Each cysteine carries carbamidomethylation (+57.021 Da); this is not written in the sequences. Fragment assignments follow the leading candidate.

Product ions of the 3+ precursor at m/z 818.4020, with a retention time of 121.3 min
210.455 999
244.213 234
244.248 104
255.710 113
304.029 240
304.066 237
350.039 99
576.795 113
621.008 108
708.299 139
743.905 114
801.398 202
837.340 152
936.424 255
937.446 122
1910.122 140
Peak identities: 708.299 [y6], 837.340 [y7 +E], 936.424 [y8 +V]
Suggested sequence: ADLLNQVSETVFSLVETTEDDK
Match confidence: 0.60

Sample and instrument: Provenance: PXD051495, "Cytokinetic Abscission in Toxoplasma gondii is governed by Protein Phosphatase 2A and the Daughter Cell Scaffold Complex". The sample is from Toxoplasma gondii. Parasite lysates immunoprecipitated with anti-Ty or anti-myc on protein A beads; iST kit (IP) or urea/trypsin in-solution digestion (input); nanoLC C18 90 min gradient, Q Exactive HF, data-dependent HCD. The peptides come from proteins digested with trypsin. The data come from Q Exactive HF.